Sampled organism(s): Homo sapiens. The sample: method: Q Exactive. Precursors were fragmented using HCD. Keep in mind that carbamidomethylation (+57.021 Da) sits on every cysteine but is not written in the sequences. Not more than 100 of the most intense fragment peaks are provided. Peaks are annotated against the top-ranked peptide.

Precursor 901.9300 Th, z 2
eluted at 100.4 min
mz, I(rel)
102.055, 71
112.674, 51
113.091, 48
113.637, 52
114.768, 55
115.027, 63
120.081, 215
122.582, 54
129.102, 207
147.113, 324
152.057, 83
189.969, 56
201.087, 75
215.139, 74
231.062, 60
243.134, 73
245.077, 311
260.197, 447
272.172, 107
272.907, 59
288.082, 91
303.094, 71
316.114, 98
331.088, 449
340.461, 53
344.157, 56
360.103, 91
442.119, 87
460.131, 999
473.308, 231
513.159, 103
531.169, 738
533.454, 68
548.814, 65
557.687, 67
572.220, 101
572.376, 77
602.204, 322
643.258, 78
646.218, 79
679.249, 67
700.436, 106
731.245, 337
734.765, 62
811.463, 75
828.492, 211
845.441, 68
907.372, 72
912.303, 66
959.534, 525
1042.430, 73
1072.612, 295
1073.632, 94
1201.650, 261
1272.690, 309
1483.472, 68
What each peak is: 102.055 imm E, 129.102 y(1)-H2O, 147.113 y(1), 201.087 internal EA, 215.139 internal EL-CO, 231.062 internal DD, 243.134 internal EL, 245.077 internal DE, 260.197 y(2), 303.094 a(3), 316.114 internal DEA, 331.088 b(3), 360.103 internal DDE, 442.119 b(4)-H2O, 460.131 b(4), 473.308 y(4), 513.159 b(5)-H2O, 531.169 b(5), 572.376 y(5), 602.204 b(6), 700.436 y(6), 731.245 b(7), 811.463 y(7)-NH3, 828.492 y(7), 959.534 y(8), 1072.612 y(9), 1201.650 y(10), 1272.690 y(11)
Candidate sequences:
1) [+43.0058]-GDDEAAELMQQVNVLK - 99%
Precursor error: -3.4 ppm
Bonds covered: 12 of 15
Observed mass: 1801.845 Da
Residues whose order the peaks leave open: G1-D3, N13-V14